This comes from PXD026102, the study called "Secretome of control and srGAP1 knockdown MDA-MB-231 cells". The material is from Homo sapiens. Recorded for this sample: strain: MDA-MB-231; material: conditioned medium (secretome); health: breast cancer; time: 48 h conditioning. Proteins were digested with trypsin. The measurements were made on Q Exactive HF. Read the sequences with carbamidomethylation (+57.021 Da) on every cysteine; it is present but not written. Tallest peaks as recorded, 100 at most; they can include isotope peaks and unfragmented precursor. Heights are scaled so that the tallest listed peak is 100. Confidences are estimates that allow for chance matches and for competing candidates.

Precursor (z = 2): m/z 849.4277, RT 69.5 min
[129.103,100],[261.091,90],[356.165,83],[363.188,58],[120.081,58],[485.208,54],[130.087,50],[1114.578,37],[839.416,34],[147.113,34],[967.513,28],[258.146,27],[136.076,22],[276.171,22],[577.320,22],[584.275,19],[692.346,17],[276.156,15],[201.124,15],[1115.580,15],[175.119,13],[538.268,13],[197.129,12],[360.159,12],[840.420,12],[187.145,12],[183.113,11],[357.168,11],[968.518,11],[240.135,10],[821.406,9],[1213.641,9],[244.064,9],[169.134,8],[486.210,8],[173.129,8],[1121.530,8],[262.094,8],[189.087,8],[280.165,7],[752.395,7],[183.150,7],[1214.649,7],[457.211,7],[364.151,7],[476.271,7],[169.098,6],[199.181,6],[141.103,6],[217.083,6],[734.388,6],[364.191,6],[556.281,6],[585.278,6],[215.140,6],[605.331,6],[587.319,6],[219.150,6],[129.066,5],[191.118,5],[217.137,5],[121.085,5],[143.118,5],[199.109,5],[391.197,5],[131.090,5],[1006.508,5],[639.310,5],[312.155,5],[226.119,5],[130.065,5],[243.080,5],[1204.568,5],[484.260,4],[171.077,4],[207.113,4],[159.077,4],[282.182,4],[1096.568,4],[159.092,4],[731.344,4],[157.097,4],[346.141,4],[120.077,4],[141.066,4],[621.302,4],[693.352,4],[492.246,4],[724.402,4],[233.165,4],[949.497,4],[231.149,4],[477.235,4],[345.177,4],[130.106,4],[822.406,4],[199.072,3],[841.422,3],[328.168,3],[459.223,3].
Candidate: [-17.0265]-QLMEVFKFDTISEK, probability 99%
Modifications: cyclisation to pyroglutamate on the N-terminus
Theoretical neutral mass: 1696.8382 Da
Explained intensity: 83%
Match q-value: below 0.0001
Neutral mass: 1696.841 Da
Stretches of unproven order: Q1-M3
Labelled peaks:
120.081  F immonium
121.085  F immonium+i
129.103  y1-18
130.087  y1-17
130.106  y1-18+i
131.090  y1-17+i
147.113  y1
173.129  IS-28 internal
183.113  IS-18 internal
187.145  TI-28 internal
189.087  DT-28 internal
197.129  a2
199.072  DT-18 internal
201.124  IS internal
207.113  b2-18
215.140  TI internal
217.083  DT internal
243.080  ME-18 internal
258.146  y2-18
261.091  ME internal
262.094  ME internal+i
276.156  y2
276.171  FK internal
328.168  a3
345.177  y3-18
346.141  FDT-18 internal
356.165  b3
357.168  b3+i
360.159  MEV internal
363.188  y3
364.151  FDT internal
364.191  y3+i
391.197  KFD internal
457.211  a4
476.271  y4
477.235  FDTI internal
484.260  y8(2+)
485.208  b4
486.210  b4+i
492.246  KFDT internal
538.268  FKFD internal
556.281  a5
577.320  y5
584.275  b5
585.278  b5+i
692.346  y6
693.352  y6+i
731.344  b6
821.406  y7-18
822.406  y7-18+i
839.416  y7
840.420  y7+i
841.422  y7+2i
949.497  y8-18
967.513  y8
968.518  y8+i
1006.508  b8
1096.568  y9-18
1114.578  y9
1115.580  y9+i
1121.530  b9
1204.568  b10-18
1213.641  y10
1214.649  y10+i